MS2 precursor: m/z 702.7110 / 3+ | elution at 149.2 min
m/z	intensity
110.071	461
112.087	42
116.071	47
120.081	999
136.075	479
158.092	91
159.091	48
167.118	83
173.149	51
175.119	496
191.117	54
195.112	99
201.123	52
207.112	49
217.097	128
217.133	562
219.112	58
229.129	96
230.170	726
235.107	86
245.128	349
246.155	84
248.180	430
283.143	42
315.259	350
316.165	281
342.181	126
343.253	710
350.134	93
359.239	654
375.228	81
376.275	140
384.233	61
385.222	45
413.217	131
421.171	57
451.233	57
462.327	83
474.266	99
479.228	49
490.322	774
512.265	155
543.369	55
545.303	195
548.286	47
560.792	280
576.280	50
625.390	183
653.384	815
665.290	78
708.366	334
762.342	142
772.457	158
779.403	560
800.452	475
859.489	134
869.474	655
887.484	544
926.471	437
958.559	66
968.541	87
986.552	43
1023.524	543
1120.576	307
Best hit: (+229.16)-IFYFSVPPFAYADIAR
How sure: 0.99
Molecular formula: C102[13C]4H149N20[15N]O24
Theoretical neutral mass: 2105.1189 Da
Mass error: -3.7 ppm
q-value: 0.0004
From protein: GDH/6PGL endoplasmic bifunctional protein (H6pd, Q8CFX1)
Organism: Mus musculus
Observed mass: 2105.111 Da
Stretches of unproven order: none
Explained peaks: imm R-NH3 112.09, imm F 120.08, imm Y 136.08, y1-NH3+ 158.09, int(PP-CO) 167.12, y1+ 175.12, int(FA-CO) 191.12, int(PP) 195.11, int(FS-CO) 207.11, int(FS-H2O) 217.10, int(PF-CO) 217.13, int(FA) 219.11, y2-NH3+ 229.13, cleaved tag 230.17, int(FS) 235.11, int(PF) 245.13, y2+ 246.16, a1+ 315.26, int(PFA) 316.17, int(PPF) 342.18, b1+ 343.25, int(YAD) 350.13, y3+ 359.24, int(PPFA) 413.22, int(AYAD) 421.17, a2+ 462.33, y4+ 474.27, int(PFAY) 479.23, b2+ 490.32, y9++ 512.27, y5+ 545.30, y10++ 560.79, int(PPFAY) 576.28, a3+ 625.39, b3+ 653.38, int(PFAYAD) 665.29, y6+ 708.37, a4+ 772.46, y7+ 779.40, b4+ 800.45, a5+ 859.49, b5-H2O+ 869.47, b5+ 887.48, y8+ 926.47, a6+ 958.56, b6-H2O+ 968.54, b6+ 986.55, y9+ 1023.52, y10+ 1120.58

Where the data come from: Sample from Mus musculus. Recorded for this sample: material: primary lung fibroblasts; tmt channels: control, hypoosmotic, hyperosmotic, low temperature, high temperature (duplicates) mixed in one run. Peptides were produced with trypsin as the protease. Instrument and fragmentation method: Q Exactive, HCD.